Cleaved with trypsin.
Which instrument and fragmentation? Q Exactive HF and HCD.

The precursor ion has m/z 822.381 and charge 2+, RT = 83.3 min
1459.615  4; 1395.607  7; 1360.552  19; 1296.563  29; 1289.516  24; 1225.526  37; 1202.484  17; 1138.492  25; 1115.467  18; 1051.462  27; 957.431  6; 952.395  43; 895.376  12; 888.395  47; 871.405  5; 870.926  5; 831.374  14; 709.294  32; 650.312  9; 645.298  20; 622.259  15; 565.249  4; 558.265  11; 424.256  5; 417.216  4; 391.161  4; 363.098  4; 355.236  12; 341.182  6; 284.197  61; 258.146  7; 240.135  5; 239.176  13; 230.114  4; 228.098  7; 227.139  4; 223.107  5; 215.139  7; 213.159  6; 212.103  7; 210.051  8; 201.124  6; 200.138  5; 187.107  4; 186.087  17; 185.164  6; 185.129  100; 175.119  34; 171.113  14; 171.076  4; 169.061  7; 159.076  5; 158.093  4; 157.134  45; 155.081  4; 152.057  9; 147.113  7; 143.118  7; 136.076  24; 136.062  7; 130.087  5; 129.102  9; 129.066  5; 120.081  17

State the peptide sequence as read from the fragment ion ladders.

Converting the precursor at m/z 822.381 (2+) to neutral mass gives 1642.747 Da.

y ladder, starting at 19.018 for water plus a proton, read from the C-terminus:
y1 175.119: +156.101 = R
y? 565.249: +390.130 = a stretch that the mass alone does not identify
y? 622.259: +57.010 = G
y? 709.294: +87.035 = S
y? 895.376: +186.082 = W
y? 952.395: +57.019 = G
y? 1115.467: +163.072 = Y
y? 1202.484: +87.017 = S
y? 1289.516: +87.032 = S
y? 1360.552: +71.036 = A
y? 1459.615: +99.063 = V
MH+ - last y ion: 184.14 = a gap, perhaps A + L/I

Series: b; read from: N-terminus; start: a proton (1.007):
b2 185.129: +184.122 = a gap, perhaps A + L/I
b3 284.197: +99.068 = V
b4 355.236: +71.039 = A

Result: [184.122]VASSYGWSG[390.130]R, incomplete where a mass is shown.

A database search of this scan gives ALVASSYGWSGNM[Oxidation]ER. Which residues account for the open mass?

Gap 184.122 -> AL (184.121)
Gap 390.130 -> NM[Oxidation]E (390.121)
Calculated mass 1642.741 Da; observed 1642.747 Da.

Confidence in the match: 0.99
Explained peaks: 185.129 [b(2)], 284.197 [b(3)], 888.395 [y(8)-64], 157.134 [a(2)], 952.395 [y(8)], 1225.526 [y(11)-64], 175.119 [y(1)], 709.294 [y(6)], 1296.563 [y(12)-64], 1051.462 [y(9)-64], 1138.492 [y(10)-64], 1289.516 [y(11)], 136.076 [Imm-Y], 645.298 [y(6)-64], 1360.552 [y(12)], 1115.467 [y(9)], 1202.484 [y(10)], 622.259 [y(5)], 171.113 [int(VA)], 831.374 [y(7)-64], 895.376 [y(7)], 355.236 [b(4)], 558.265 [y(5)-64], 258.146 [int(VAS)], 143.118 [int(VA-28)], 213.159 [int(LV)], 185.164 [int(LV-28)], 159.076 [int(AS)], 424.256 [b(5)-18], 240.135 [int(VAS-18)], 1459.615 [y(13)], 158.093 [y(1)-17], 565.249 [y(4)]